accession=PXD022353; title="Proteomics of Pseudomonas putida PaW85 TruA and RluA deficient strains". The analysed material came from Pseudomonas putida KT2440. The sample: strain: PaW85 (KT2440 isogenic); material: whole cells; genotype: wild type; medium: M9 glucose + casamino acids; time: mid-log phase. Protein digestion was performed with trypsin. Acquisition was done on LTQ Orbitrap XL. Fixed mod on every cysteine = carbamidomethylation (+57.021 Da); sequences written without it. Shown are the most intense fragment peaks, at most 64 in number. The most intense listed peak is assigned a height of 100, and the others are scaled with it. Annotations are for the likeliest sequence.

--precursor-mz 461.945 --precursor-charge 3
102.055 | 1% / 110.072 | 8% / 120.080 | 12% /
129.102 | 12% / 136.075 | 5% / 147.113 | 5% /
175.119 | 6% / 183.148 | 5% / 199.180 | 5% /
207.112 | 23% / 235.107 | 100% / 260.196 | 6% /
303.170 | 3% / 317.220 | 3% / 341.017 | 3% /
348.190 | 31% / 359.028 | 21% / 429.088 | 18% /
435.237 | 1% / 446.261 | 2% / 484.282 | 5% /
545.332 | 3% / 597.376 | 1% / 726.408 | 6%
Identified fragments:
m/z 147.113: y1 +K
m/z 317.220: y3 +LG
m/z 446.261: y4 +E
m/z 545.332: y5 +V
m/z 484.282: b4
m/z 597.376: b5 +L
m/z 726.408: b6 +E
m/z 129.102: y1-H2O
m/z 120.080: b2-NH3++
m/z 102.055: E immonium
Putative peptide: VREVLELVELGK
Match probability: 0.90
Calculated mass: 1382.8133 Da
Explained intensity: 18%
Backbone bonds with an ion: 7 of 11
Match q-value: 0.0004
From protein: ABC transporter, ATP-binding protein (PP_1722, Q88M52)